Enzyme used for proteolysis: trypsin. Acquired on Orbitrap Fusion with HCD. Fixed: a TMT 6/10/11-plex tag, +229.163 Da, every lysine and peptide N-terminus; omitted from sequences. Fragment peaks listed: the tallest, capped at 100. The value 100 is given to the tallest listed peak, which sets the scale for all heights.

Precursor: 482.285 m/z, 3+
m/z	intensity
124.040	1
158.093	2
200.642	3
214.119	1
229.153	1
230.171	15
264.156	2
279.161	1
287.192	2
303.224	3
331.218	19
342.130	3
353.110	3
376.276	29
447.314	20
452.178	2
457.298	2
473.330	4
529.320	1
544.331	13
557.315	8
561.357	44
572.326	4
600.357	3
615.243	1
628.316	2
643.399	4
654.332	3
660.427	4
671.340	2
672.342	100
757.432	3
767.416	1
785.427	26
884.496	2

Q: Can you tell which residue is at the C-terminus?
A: It is lysine (K).

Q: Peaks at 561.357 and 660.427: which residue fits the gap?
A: gap=99.070; residue=valine (V); residue mass=99.068

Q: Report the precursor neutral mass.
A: Applying (m/z − 1.00728) × 3 yields 1443.833 Da.

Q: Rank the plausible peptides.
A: TPEDLVNAK
Estimated confidence: confident

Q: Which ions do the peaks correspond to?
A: 672.342 b4 | 561.357 y3 | 376.276 y1 | 785.427 b5 | 447.314 y2 | 331.218 b1 | 230.171 whole tag | 544.331 y3-NH3 | 557.315 b3 | 660.427 y4 | 643.399 y4-NH3 | 342.130 int PED | 654.332 b4-H2O | 303.224 a1 | 757.432 a5 | 884.496 b6 | 214.119 int VN | 529.320 a3 | 767.416 b5-H2O

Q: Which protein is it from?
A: Muscle-specific protein 300 kDa (Msp300, M9MRD1), residues 6142 to 6150.

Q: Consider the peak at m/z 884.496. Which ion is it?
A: The peak at m/z 884.496 is assigned to b6, which represents the first 6 residues (TPEDLV), charge 1+.

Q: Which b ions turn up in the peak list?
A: b1, b3, b4, b5 and b6.

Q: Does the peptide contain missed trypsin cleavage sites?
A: Missed cleavages: none.